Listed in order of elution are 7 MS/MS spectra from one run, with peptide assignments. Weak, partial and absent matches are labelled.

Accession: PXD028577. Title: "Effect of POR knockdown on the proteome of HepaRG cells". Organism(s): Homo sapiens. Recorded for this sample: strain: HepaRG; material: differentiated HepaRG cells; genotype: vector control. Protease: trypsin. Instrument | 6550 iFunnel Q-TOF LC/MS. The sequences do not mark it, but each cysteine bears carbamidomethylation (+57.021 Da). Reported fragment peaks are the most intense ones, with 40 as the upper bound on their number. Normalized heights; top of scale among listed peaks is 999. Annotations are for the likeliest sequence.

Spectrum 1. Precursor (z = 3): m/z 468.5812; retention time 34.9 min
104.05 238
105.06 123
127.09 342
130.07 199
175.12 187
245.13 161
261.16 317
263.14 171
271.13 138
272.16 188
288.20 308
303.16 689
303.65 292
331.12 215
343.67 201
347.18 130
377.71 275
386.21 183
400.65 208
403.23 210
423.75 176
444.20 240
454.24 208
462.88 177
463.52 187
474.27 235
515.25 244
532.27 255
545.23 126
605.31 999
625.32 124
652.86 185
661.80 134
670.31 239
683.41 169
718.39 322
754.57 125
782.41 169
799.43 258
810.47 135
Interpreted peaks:
mz,ion
175.12,y1
288.20,y2
403.23,y3
474.27,y4
605.31,y5
303.16,y5++
718.39,y6
331.12,b3
444.20,b4
515.25,b5
343.67,b6++
799.43,b7
386.21,y3-NH3
782.41,b7-NH3
245.13,int. IM
104.05,immonium M
First choice: SQDLAK(+43.01)IMADIR
Certainty: 0.75
Other contenders: (+43.01)-SQDLAKIMADIR [0.15]
The fragments leave the site open.
Species: Homo sapiens; Precursor neutral mass: 1402.722 Da

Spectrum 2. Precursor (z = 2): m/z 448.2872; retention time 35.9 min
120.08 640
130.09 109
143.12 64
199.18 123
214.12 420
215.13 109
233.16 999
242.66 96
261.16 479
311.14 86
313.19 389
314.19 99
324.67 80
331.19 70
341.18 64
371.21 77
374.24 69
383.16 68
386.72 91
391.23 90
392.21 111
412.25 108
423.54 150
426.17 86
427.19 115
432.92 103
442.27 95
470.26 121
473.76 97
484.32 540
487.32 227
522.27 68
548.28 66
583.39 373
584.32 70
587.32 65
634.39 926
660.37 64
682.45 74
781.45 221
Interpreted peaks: none
First choice: no reliable match
Precursor neutral mass: 894.560 Da

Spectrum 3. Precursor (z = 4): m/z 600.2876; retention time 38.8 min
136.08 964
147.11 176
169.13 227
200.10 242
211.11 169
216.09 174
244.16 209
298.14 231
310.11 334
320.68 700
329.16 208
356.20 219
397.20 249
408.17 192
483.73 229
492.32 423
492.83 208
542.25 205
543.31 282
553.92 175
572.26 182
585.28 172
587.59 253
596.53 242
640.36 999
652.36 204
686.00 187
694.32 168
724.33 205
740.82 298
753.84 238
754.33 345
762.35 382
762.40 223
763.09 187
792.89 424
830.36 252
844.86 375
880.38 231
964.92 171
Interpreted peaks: none
First choice: no reliable match
Precursor neutral mass: 2397.121 Da

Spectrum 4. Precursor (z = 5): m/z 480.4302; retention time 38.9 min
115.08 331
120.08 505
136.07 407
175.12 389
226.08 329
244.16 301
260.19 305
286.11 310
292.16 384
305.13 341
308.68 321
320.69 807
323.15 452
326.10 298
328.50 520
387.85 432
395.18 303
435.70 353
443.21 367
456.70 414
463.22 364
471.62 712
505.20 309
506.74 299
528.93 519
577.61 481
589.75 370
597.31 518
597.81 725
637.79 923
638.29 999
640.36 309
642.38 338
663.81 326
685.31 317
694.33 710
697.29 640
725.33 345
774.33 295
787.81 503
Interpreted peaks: none
First choice: unassigned
Precursor neutral mass: 2397.115 Da

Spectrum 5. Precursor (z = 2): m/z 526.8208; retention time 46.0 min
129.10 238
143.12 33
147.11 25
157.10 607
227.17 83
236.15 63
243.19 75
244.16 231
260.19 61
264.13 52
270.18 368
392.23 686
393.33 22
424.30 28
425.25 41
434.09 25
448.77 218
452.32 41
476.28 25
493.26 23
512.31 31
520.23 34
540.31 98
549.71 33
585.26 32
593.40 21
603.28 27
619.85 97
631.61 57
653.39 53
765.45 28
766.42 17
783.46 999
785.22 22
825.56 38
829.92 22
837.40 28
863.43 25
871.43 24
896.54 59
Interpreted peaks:
mz,ion
147.11,y1
244.16,y2
783.46,y7
392.23,y7++
896.54,y8
448.77,y8++
157.10,b1
270.18,b2
593.40,b5
765.45,y7-H2O
766.42,y7-NH3
129.10,a1
First choice: (+43.01)-IIPLLTDPK
Certainty: 0.85
PTMs: carbamylation on the N-terminus; Elemental formula: C49H85N11O14; Mass error: -0.7 ppm; Share of listed intensity explained: 75%; Species: Homo sapiens; Precursor neutral mass: 1051.627 Da

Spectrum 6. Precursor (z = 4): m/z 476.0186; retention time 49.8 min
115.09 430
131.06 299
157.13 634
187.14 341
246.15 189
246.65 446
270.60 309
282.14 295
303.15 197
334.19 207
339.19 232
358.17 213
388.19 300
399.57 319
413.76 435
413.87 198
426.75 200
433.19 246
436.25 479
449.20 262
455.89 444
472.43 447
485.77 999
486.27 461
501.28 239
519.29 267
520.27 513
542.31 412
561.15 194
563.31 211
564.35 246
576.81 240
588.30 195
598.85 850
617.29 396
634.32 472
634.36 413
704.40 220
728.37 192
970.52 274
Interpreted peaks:
mz,ion
520.27,y4
970.52,y8
485.77,y8++
542.31,y9++
598.85,y10++
399.57,y10+++
634.36,y11++
519.29,b4
634.32,b5
388.19,b3-H2O
501.28,b4-H2O
617.29,b5-NH3
576.81,b10-NH3++
First choice: (+43.01)-KFSLDALITHVLPFEK
Certainty: 0.25
Other contenders: K(+43.01)FSLDALITHVLPFEK [0.10]
The fragments leave the site open.
Precursor neutral mass: 1900.045 Da

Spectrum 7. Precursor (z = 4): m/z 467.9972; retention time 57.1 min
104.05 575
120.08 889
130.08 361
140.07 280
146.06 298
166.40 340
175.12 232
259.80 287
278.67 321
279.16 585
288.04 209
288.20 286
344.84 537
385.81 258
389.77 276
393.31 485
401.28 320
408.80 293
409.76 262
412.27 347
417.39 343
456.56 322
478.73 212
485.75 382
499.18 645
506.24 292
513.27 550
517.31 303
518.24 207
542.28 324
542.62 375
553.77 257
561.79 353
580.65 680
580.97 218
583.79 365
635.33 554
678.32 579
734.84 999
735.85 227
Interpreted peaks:
mz,ion
175.12,y1
288.20,y2
401.28,y3
478.73,y8++
583.79,y10++
518.24,y9-H2O++
104.05,immonium M
120.08,immonium F
First choice: MLTLLMLPPTFGDLLR, carrying a calcium ion in place of two protons (+37.947 Da) at an undetermined site
Certainty: 0.40
Precursor neutral mass: 1867.960 Da